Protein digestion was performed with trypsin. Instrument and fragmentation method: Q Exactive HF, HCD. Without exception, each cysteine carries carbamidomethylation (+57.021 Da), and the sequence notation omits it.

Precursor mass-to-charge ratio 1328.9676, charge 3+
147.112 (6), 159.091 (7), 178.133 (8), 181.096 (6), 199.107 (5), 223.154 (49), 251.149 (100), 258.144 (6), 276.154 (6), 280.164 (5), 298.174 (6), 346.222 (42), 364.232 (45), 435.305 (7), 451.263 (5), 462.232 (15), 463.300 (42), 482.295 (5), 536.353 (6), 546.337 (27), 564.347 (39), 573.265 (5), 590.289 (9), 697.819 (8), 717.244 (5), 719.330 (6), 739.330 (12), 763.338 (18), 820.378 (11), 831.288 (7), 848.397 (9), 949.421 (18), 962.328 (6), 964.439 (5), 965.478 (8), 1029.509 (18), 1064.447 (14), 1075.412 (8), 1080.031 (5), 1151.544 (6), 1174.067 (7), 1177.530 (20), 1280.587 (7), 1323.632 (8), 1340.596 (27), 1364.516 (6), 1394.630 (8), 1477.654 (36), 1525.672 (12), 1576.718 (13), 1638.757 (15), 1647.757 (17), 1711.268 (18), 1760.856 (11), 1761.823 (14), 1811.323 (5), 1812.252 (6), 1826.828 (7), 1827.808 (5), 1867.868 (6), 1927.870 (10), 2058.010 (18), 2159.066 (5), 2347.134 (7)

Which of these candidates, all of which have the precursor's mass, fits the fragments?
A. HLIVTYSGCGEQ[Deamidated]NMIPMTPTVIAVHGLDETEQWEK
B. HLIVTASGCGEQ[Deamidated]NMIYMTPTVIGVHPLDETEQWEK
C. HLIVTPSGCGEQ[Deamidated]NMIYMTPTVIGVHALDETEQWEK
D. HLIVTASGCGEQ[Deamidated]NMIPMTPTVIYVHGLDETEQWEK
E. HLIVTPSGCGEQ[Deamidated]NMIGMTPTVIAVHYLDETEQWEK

Answer: E (HLIVTPSGCGEQ[Deamidated]NMIGMTPTVIAVHYLDETEQWEK). Matched b and y ions per candidate: 17 for A, 17 for B, 27 for C, 17 for D and 40 for E.

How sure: good, 90%
Also possible: HLIVTPSGCGEQN[Deamidated]MIGMTPTVIAVHYLDETEQWEK [speculative, 10%]
Peak assignments, taking the likeliest candidate: 147.112 is y1 +K, 276.154 is y2 +E, 462.232 is y3 +W, 590.289 is y4 +Q, 719.330 is y5 +E, 820.378 is y6 +T, 949.421 is y7 +E, 1064.447 is y8 +D, 1177.530 is y9 +L, 1340.596 is y10 +Y, 1477.654 is y11 +H, 739.330 is y11++, 1576.718 is y12 +V, 1647.757 is y13 +A, 1760.856 is y14 +I, 2058.010 is y17 +PTV, 1029.509 is y17++, 2159.066 is y18 +T, 1080.031 is y18++, 2347.134 is y20 +GM, 1174.067 is y20++, 1711.268 is y30++, 1811.323 is y32++ +VT, 1867.868 is y33++ +I, 251.149 is b2 +HL, 364.232 is b3 +I, 463.300 is b4 +V, 564.347 is b5 +T, 965.478 is b9, 1151.544 is b11 +GE, 1280.587 is b12 +Q[Deamidated], 1394.630 is b13 +N, 697.819 is b13++, 1525.672 is b14 +M, 763.338 is b14++, 1638.757 is b15 +I, 848.397 is b16++ +G, 1826.828 is b17 +M, 1927.870 is b18 +T, 964.439 is b18++, 258.144 is y2-H2O, 573.265 is y4-NH3, 346.222 is b3-H2O, 546.337 is b5-H2O, 223.154 is a2, 435.305 is a4, 536.353 is a5, 181.096 is TP-H2O internal, 199.107 is TP internal, 280.164 is VTP-H2O internal, 298.174 is VTP internal, 482.295 is PTVIA internal, 159.091 is imm(W)